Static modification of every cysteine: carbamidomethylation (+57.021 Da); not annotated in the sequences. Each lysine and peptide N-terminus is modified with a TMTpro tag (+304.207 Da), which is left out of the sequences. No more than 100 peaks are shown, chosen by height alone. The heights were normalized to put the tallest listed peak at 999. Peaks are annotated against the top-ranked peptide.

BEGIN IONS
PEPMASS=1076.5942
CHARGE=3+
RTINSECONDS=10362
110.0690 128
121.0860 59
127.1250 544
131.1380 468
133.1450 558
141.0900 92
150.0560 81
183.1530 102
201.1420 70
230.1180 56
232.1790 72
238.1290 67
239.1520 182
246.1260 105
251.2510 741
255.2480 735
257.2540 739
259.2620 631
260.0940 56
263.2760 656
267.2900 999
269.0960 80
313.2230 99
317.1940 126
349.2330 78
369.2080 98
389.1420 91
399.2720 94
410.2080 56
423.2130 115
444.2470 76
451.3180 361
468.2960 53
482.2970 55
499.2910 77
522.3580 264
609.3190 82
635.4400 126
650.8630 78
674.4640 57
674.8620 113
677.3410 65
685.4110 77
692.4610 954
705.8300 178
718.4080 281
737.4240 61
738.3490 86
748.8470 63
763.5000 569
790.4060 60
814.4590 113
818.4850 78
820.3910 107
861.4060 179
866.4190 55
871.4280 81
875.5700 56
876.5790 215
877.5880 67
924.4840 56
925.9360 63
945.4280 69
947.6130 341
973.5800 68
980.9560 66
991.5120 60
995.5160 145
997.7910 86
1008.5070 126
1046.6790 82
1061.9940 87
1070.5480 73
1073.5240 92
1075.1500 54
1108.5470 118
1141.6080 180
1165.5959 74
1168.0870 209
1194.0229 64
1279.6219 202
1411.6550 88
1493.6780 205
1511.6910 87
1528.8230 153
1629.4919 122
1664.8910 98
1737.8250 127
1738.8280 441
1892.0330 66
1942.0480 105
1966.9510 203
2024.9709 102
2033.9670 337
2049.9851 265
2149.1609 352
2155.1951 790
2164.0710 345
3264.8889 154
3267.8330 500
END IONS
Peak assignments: y1+ +K 451.3180 | y2+ +A 522.3580 | y3+ +L 635.4400 | y4+ +G 692.4610 | y5+ +A 763.5000 | y6+ +L 876.5790 | y7+ +A 947.6130 | y8+ +V 1046.6790 | b4+ 718.4080 | b7+ +FEN 1108.5470 | b8+ +G 1165.5959 | b9+ +N 1279.6219 | b11+ +MT 1511.6910 | b13+ +QV 1738.8280 | b11-H2O+ 1493.6780 | b17-H2O+ 2164.0710 | int QTTL 444.2470 | reporter 127.1250 | reporter 131.1380 | reporter 133.1450 | y6+ isotope 877.5880
Candidate sequences:
- ANDLFENGNMTQVQTTLVALAGLAK [99%]
Mods: only the fixed ones
Chemical formula: C129[13C]14H237N33[15N]4O44S
Monoisotopic mass: 3226.7517 Da
Explained intensity: 33%
Bonds covered: 14 of 24
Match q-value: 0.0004
Neutral mass: 3226.761 Da

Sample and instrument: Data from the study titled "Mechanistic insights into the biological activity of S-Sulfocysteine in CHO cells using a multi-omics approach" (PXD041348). The sample was obtained from Cricetulus griseus. Conditions of this sample: run type: fraction series; strain: CHO-K1 GS; material: cells; extract: tryptic peptides, high pH reversed-phase fraction; fraction: fraction 4. Digestion protease: trypsin. What were the spectra measured on? timsTOF Pro.